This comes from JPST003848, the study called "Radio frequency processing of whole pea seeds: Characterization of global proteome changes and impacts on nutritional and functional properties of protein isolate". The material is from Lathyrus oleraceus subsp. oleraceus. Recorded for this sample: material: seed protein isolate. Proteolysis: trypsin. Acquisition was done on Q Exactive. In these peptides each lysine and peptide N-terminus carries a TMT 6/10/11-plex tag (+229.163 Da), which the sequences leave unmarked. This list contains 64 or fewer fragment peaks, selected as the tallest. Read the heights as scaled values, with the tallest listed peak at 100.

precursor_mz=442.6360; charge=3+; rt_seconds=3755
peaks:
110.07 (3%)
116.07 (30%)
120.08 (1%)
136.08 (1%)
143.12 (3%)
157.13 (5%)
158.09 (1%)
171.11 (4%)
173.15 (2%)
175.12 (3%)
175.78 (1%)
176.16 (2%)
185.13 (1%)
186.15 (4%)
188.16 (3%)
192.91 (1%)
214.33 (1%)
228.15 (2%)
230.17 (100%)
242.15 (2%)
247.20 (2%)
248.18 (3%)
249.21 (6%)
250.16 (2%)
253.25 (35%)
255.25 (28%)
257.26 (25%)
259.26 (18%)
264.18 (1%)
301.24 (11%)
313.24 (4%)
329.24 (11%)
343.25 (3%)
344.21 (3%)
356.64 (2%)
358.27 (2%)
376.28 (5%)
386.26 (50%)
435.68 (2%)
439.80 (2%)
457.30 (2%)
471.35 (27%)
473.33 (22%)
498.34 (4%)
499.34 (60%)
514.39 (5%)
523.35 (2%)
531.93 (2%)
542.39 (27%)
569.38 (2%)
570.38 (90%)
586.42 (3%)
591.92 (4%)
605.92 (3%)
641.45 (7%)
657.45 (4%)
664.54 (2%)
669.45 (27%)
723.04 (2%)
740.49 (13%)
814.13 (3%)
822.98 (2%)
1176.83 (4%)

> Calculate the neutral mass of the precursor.
The m/z less the proton mass (1.00728), all multiplied by 3, is 1324.886 Da.

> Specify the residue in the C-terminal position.
Proline, symbol P.

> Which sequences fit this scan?
#1 VGLAVALKP (prob. 0.99)

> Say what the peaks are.
* 116.07 = y1
* 473.33 = y2
* 586.42 = y3
* 657.45 = y4
* 329.24 = b1
* 386.26 = b2
* 499.34 = b3
* 570.38 = b4
* 669.45 = b5
* 740.49 = b6
* 605.92 = b8^2
* 301.24 = a1
* 358.27 = a2
* 471.35 = a3
* 542.39 = a4
* 641.45 = a5
* 143.12 = internal GL-CO
* 157.13 = internal LA-CO
* 171.11 = internal GL
* 185.13 = internal LA
* 242.15 = internal GLA
* 230.17 = whole tag

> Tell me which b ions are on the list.
b1, b2, b3, b4, b5, b6 and b8.

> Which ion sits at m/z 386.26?
The identity of the m/z 386.26 peak is b2: the first 2 residues (VG), charge 1+.

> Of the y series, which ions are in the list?
y1, y2, y3 and y4.